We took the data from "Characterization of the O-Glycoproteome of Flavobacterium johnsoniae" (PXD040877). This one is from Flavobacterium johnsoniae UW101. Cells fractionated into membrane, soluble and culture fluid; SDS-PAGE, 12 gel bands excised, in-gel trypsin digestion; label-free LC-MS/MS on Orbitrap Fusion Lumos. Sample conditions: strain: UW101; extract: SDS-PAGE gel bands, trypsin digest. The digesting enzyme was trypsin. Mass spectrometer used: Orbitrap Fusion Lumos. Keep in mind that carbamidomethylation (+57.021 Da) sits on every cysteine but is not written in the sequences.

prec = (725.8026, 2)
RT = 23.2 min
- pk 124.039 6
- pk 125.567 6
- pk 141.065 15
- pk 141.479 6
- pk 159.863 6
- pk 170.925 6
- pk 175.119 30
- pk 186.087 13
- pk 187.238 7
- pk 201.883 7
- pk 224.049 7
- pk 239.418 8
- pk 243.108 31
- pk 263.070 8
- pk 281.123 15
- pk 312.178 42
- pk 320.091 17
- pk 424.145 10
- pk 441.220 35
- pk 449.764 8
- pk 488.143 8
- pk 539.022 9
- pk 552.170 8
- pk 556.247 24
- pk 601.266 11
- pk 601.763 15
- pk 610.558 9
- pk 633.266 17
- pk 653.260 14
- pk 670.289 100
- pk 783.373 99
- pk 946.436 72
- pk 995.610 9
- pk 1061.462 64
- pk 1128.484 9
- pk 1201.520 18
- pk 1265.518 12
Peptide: ANGM[Oxidation]DYLNDEHR
Match probability: 0.99
Modified residues: oxidation on M4
Chemical formula: C58H87N19O23S
Theoretical neutral mass: 1449.5943 Da
Precursor mass error: -2.5 ppm
Stretches of unproven order: A1-N2
Identified fragments:
y1 +R 175.12
y2 +H 312.18
y3 +E 441.22
y4 +D 556.25
y5 +N 670.29
y6 +L 783.37
y7 +Y 946.44
y8 +D 1061.46
y10 +GM[Oxidation] 1265.52
y10^2 633.27
b2 +AN 186.09
b3 +G 243.11
y5-NH3 653.26
y10-CH4SO 1201.52
y10-CH4SO^2 601.27
b5-NH3 488.14
int. M[Oxidation]D 263.07
int. GM[Oxidation]D 320.09
y10-CH4SO^2 13C 601.76